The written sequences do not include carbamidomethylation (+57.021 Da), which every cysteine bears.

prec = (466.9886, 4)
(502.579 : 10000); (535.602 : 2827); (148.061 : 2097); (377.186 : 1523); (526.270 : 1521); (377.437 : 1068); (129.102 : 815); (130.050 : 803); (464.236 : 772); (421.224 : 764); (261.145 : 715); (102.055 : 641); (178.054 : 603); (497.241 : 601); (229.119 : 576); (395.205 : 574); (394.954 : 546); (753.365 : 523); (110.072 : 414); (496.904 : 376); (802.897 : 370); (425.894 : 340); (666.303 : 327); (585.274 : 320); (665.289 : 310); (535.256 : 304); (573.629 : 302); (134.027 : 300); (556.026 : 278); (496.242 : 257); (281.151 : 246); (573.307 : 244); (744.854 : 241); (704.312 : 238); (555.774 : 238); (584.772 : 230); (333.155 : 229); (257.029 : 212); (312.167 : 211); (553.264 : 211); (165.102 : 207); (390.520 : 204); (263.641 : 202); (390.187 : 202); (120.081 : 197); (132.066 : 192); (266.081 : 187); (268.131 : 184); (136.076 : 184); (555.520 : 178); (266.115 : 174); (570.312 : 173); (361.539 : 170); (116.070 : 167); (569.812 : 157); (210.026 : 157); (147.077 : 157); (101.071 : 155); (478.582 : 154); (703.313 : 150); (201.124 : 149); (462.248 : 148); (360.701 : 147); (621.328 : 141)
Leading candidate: RREQRDPTVHDDVLE
Confidence: 0.99
Calculated monoisotopic mass: 1863.9187 Da
Mass error: +3.5 ppm
Matched intensity: 58%
Neutral mass: 1863.925 Da
Order taken from the database: R1-Q4, R5-D6, P7-V9
Peaks accounted for:
(502.579 : 10000) "b12+++"; (535.602 : 2827) "b13+++"; (148.061 : 2097) "y1+"; (377.186 : 1523) "n/a"; (526.270 : 1521) "n/a"; (377.437 : 1068) "n/a"; (129.102 : 815) "n/a"; (130.050 : 803) "y1-H2O+"; (464.236 : 772) "b11+++"; (421.224 : 764) "b6++"; (261.145 : 715) "y2+"; (102.055 : 641) "immonium E"; (178.054 : 603) "n/a"; (497.241 : 601) "n/a"; (229.119 : 576) "n/a"; (395.205 : 574) "n/a"; (394.954 : 546) "n/a"; (753.365 : 523) "b12++"; (110.072 : 414) "immonium H"; (496.904 : 376) "n/a"; (802.897 : 370) "b13++"; (425.894 : 340) "b10+++"; (666.303 : 327) "n/a"; (585.274 : 320) "n/a"; (665.289 : 310) "int. PTVHDD"; (535.256 : 304) "n/a"; (573.629 : 302) "n/a"; (134.027 : 300) "n/a"; (556.026 : 278) "n/a"; (496.242 : 257) "n/a"; (281.151 : 246) "b6+++"; (573.307 : 244) "n/a"; (744.854 : 241) "b12-NH3++"; (704.312 : 238) "n/a"; (555.774 : 238) "n/a"; (584.772 : 230) "n/a"; (333.155 : 229) "n/a"; (257.029 : 212) "n/a"; (312.167 : 211) "n/a"; (553.264 : 211) "n/a"; (165.102 : 207) "n/a"; (390.520 : 204) "n/a"; (263.641 : 202) "n/a"; (390.187 : 202) "n/a"; (120.081 : 197) "n/a"; (132.066 : 192) "n/a"; (266.081 : 187) "n/a"; (268.131 : 184) "n/a"; (136.076 : 184) "n/a"; (555.520 : 178) "n/a"; (266.115 : 174) "n/a"; (570.312 : 173) "b4+"; (361.539 : 170) "n/a"; (116.070 : 167) "n/a"; (569.812 : 157) "b9++"; (210.026 : 157) "n/a"; (147.077 : 157) "n/a"; (101.071 : 155) "immonium Q"; (478.582 : 154) "n/a"; (703.313 : 150) "n/a"; (201.124 : 149) "int. TV"; (462.248 : 148) "n/a"; (360.701 : 147) "n/a"; (621.328 : 141) "n/a"

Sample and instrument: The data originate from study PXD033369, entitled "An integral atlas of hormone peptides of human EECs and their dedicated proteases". The sample was prepared from Homo sapiens. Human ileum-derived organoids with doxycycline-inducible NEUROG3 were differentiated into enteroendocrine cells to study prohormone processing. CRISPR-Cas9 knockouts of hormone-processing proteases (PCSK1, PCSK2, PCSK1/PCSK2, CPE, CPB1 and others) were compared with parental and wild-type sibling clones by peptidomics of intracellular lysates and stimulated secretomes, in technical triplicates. Sample details: genotype: wild type. Protease digestion: not performed. Analysis was carried out on Orbitrap Exploris 480.